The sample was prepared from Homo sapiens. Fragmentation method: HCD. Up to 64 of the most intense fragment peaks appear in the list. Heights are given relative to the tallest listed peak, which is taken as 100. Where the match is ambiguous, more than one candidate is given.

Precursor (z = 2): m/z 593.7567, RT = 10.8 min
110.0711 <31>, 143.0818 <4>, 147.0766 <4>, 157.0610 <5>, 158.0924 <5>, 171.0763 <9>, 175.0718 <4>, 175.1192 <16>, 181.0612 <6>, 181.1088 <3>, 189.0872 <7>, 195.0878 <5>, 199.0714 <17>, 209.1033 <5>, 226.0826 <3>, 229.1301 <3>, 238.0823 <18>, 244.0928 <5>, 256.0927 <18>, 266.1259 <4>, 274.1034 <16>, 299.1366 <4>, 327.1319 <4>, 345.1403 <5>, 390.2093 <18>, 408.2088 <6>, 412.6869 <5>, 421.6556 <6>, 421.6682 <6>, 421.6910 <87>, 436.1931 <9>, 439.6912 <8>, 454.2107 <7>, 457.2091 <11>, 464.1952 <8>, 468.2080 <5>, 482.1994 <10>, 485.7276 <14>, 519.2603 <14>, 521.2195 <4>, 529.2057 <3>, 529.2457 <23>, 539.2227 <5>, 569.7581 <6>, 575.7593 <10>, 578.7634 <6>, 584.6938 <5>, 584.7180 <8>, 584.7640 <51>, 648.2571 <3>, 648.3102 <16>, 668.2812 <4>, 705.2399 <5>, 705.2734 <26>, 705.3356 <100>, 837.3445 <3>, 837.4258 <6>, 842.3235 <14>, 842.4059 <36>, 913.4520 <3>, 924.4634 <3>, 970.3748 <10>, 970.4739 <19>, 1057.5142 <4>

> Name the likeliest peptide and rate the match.
1. (ac)-SSGAHGEEGSAR 99%

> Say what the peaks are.
421.6910,y8++
110.0711,Imm-H
256.0927,b3-H2O
390.2093,y4
199.0714,b2-H2O
274.1034,b3
175.1192,y1
457.2091,y9++
482.1994,b5
189.0872,a2
539.2227,b6
412.6869,y8-H2O++
158.0924,y1-NH3
209.1033,int(AH)
195.0878,int(HG)
345.1403,b4
327.1319,b4-H2O
266.1259,int(GAH)
181.1088,int(AH-CO)
229.1301,y2-NH3